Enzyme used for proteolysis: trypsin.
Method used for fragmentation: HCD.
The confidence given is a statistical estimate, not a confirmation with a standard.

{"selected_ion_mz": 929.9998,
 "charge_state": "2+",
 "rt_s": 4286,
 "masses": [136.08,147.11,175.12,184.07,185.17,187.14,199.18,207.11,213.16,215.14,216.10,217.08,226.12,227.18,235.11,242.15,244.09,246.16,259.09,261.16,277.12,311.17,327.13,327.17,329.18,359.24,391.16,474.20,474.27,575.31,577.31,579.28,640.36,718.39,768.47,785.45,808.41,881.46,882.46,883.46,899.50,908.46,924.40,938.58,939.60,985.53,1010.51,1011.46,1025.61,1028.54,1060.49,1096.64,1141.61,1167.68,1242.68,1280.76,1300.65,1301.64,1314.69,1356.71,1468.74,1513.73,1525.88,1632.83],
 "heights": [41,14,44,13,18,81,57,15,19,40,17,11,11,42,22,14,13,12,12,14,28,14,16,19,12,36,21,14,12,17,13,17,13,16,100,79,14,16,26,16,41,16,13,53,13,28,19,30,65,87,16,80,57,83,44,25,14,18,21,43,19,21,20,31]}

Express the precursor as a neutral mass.
1857.985 Da; that is (m/z − 1.00728) times 2.

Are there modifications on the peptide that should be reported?
Modifications to report: none.

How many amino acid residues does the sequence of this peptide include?
Length: 16 residues.

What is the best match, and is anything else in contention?
- IIFENTIENPLTDLAR [0.99]

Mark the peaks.
175.12 is y1; 246.16 is y2; 359.24 is y3; 474.27 is y4; 575.31 is y5; 785.45 is y7; 899.50 is y8; 1028.54 is y9; 1141.61 is y10; 1242.68 is y11; 1356.71 is y12; 1632.83 is y14; 227.18 is b2; 882.46 is y8-NH3; 1468.74 is y13-NH3; 808.41 is y14-NH3++; 199.18 is a2; 311.17 is int. NTI-H2O; 329.18 is int. NTI; 391.16 is int. FEN
Likely also present: YAVSSAIAASGIPALLQAR, charge 2, m/z 930.03; its peaks: 235.11 is b2; 579.28 is b6; 768.47 is y7; 938.58 is y9; 1025.61 is y10; 1096.64 is y11; 1167.68 is y12; 1280.76 is y13; 1525.88 is y16